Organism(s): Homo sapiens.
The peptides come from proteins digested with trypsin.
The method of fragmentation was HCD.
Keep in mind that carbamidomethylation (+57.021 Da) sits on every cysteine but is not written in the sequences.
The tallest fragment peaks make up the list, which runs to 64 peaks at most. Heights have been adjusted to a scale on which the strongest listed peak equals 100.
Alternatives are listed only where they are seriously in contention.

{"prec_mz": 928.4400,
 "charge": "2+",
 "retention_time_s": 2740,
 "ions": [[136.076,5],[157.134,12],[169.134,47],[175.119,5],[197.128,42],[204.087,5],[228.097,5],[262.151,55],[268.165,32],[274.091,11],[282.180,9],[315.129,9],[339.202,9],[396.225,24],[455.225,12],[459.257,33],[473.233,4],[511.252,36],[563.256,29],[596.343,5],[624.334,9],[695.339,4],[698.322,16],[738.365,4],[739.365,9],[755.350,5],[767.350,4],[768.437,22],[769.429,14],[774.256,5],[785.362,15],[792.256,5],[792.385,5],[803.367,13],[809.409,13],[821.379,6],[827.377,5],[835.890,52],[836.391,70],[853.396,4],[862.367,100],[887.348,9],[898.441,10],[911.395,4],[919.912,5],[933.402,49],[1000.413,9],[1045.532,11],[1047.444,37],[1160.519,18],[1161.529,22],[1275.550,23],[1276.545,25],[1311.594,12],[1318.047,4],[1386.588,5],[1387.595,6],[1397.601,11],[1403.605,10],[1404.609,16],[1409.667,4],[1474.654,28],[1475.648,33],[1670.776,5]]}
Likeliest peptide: AIPVAQ(deam)DLNAPSDWDSR
Probability: 50%
Not ruled out: AIPVAQDLNAPSDWDSR with an M+1 precursor (45%)
The extra dalton could be deamidation or an isotope peak.
Protein match: Osteopontin (SPP1, P10451)
Position in protein: 204-220
Protein's organism: Homo sapiens
Identified fragments (top candidate): 862.367: y7, 836.391: y15 2+, 262.151: y2, 933.402: y8, 169.134: internal-PV-CO, 197.128: internal-PV, 1047.444: y9, 1475.648: y13, 268.165: internal-PVA, 563.256: y4, 1276.545: y11 iso1, 396.225: internal-LNAP, 1275.550: y11, 1161.529: y10 iso1, 1160.519: y10, 1404.609: y12, 157.134: a2, 282.180: b3, 1387.595: y12-H2O iso1, 827.377: y15-H2O 2+, 1386.588: y12-H2O, 175.119: y1